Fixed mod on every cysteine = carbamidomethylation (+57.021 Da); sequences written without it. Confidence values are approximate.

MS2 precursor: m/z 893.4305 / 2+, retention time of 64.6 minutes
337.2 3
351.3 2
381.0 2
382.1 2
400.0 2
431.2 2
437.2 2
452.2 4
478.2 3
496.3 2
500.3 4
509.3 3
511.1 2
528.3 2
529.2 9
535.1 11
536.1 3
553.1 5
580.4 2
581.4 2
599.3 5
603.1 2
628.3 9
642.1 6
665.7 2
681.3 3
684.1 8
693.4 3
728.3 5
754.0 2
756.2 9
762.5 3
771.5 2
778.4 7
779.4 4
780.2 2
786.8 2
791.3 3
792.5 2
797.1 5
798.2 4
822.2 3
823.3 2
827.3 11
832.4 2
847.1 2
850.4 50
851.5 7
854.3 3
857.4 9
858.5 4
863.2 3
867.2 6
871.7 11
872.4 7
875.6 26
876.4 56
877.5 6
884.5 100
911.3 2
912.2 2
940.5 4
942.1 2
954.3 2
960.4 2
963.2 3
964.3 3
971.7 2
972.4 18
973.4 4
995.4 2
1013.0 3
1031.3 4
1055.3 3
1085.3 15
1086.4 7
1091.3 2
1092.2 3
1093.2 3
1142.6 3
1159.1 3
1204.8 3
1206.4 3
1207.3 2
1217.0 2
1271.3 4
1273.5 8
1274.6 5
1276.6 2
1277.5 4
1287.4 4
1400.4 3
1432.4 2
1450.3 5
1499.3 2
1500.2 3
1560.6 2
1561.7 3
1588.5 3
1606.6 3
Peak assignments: 337.2: b3-H2O, 351.3: y3, 452.2: y4, 553.1: b6-NH3, 581.4: y5-H2O, 599.3: y5, 628.3: y11-H2O^2, 684.1: b7-NH3, 728.3: y6, 857.4: y7, 858.5: y7 isotope, 884.5: p-H2O^2, 911.3: b9-H2O, 954.3: y8-H2O, 972.4: y8, 973.4: y8 isotope, 1085.3: y9, 1086.4: y9 isotope, 1273.5: y11, 1274.6: y11 isotope, 1560.6: y14
Assignment: QPEGTGMIDEEFTVAR(+6)
P(correct): 99%
Modifications: a heavy SILAC label on R16; Elemental formula: C69[13C]6H118N20O28S; Precursor error: +6.6 ppm; Matched intensity: 35%; Bonds covered: 9 of 15; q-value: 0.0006; Protein: Kinesin-1 heavy chain (Kif5b, Q61768); Location: 576-591; Taxon: Mus musculus; Order not fixed by the main ion series: Q1-P2, E3-T5, G6-M7, V14-R16

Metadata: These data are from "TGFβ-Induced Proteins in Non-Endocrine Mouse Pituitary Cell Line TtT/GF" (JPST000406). Sample: Mus musculus. Sample details: strain: TtT/GF; material: cultured cells; silac mix: vehicle (light) and SB431542 TGFβ receptor I inhibitor (heavy); fraction: fraction 1. Proteolysis was carried out with trypsin. The peptides were measured on LTQ Orbitrap. Expect fragment mass errors of up to 0.5 m/z.